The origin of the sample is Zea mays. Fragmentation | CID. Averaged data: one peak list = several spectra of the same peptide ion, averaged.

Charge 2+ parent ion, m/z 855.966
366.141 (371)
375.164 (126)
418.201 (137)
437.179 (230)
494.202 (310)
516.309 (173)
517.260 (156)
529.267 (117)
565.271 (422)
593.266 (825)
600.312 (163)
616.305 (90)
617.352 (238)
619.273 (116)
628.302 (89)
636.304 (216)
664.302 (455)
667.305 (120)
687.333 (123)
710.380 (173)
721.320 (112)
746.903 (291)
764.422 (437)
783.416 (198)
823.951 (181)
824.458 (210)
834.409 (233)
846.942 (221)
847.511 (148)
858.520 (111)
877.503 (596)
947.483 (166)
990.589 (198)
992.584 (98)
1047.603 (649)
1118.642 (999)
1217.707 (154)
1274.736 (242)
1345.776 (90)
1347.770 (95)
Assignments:
m/z 516.309: y4
m/z 617.352: y5 +T
m/z 764.422: y6 +F
m/z 877.503: y7 +L
m/z 990.589: y8 +I
m/z 1047.603: y9 +G
m/z 1118.642: y10 +A
m/z 1217.707: y11 +V
m/z 1274.736: y12 +G
m/z 1345.776: y13 +A
m/z 746.903: y14(2+) +M(+15.99)
m/z 366.141: b3 +FAM(+15.99)
m/z 437.179: b4 +A
m/z 494.202: b5 +G
m/z 593.266: b6 +V
m/z 664.302: b7 +A
m/z 721.320: b8 +G
m/z 834.409: b9 +I
m/z 947.483: b10 +L
m/z 529.267: b6-CH4SO
m/z 600.312: b7-CH4SO
m/z 565.271: a6
m/z 636.304: a7
m/z 823.951: parent-CH4SO(2+)
m/z 846.942: parent-H2O(2+)
m/z 375.164: int. M(+15.99)AGV
m/z 824.458: parent-CH4SO(2+) M+1
Candidates, best first: {"FAM(+15.99)AGVAGILFTDLLR": "99%"}
PTMs: oxidation on M3; Calculated mass: 1709.9175 Da; Share of listed intensity explained: 84%; Order taken from the database: F1-A2, D13-R16